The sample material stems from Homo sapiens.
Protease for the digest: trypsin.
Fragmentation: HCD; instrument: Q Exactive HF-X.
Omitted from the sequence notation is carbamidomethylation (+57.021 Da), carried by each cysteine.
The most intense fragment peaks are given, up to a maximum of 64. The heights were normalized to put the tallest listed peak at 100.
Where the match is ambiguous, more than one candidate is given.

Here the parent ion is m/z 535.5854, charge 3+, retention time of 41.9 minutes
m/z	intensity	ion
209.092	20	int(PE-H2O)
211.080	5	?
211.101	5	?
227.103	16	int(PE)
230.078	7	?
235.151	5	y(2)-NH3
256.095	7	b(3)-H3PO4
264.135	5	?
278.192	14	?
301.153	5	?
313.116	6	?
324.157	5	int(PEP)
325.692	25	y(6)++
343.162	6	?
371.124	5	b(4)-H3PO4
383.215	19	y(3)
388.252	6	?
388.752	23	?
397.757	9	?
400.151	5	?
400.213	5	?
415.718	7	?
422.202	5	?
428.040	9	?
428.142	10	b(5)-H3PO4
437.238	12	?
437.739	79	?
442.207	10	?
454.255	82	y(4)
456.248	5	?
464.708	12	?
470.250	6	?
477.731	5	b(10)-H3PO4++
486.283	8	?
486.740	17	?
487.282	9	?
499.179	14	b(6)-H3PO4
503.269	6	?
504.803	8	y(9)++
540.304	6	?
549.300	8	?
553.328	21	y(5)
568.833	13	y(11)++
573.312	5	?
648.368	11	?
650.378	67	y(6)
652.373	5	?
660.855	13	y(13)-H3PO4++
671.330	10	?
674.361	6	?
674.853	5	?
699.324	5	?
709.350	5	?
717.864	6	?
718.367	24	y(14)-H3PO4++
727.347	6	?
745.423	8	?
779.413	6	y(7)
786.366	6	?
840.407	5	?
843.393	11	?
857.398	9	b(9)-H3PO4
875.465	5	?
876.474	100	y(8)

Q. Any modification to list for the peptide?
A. Yes: phosphorylation on S3, a SILAC label on K7 and a heavy SILAC label on R15.

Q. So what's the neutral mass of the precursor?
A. Take the m/z, subtract 1.00728, multiply what remains by 3, and you get 1603.734 Da.

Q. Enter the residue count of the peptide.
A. 15 residues.

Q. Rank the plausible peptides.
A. ADS(+79.97)DGAK(+4.03)PEPVAMAR(+6.02) 0.99